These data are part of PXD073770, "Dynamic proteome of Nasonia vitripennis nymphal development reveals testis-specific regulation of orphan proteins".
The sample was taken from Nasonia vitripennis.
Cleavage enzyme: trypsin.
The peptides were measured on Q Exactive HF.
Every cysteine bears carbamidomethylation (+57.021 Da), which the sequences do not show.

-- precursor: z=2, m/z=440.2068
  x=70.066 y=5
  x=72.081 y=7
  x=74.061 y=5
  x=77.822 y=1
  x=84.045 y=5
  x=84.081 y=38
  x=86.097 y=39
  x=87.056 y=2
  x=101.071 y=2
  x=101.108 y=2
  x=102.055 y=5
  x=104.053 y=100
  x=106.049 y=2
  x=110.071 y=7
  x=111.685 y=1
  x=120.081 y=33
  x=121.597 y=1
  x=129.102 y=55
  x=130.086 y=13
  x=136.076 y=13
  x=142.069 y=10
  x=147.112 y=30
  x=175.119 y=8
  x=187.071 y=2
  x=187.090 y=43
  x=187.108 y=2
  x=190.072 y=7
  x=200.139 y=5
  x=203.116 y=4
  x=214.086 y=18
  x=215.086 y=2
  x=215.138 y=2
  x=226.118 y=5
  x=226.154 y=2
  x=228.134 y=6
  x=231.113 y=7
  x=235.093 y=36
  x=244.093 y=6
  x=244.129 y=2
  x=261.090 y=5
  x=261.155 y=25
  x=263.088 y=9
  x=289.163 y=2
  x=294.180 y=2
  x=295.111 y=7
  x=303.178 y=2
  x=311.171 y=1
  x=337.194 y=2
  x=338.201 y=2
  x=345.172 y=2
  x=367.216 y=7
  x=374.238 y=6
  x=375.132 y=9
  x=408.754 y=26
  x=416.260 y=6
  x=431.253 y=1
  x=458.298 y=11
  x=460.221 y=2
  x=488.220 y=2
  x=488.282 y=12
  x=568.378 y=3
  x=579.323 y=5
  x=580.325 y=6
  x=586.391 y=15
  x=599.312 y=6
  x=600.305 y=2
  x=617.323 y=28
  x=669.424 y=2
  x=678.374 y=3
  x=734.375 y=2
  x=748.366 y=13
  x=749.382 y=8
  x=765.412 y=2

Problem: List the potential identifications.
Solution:
1) MMENINK	secure, 99%

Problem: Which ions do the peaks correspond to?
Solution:
| m/z | ion |
|---|---|
| 84.045 | imm E-H2O |
| 84.081 | imm K-NH3 |
| 86.097 | imm L/I |
| 87.056 | imm N |
| 101.108 | imm K |
| 102.055 | imm E |
| 104.053 | imm M |
| 129.102 | y1-H2O |
| 130.086 | y1-NH3 |
| 147.112 | y1 |
| 200.139 | internal NI-CO |
| 228.134 | internal NI |
| 235.093 | a2 |
| 244.093 | internal EN |
| 244.129 | y2-NH3 |
| 261.090 | internal ME |
| 261.155 | y2 |
| 263.088 | b2 |
| 374.238 | y3 |
| 375.132 | internal MEN |
| 488.220 | internal MENI |
| 488.282 | y4 |
| 599.312 | y5-H2O |
| 617.323 | y5 |
| 748.366 | y6 |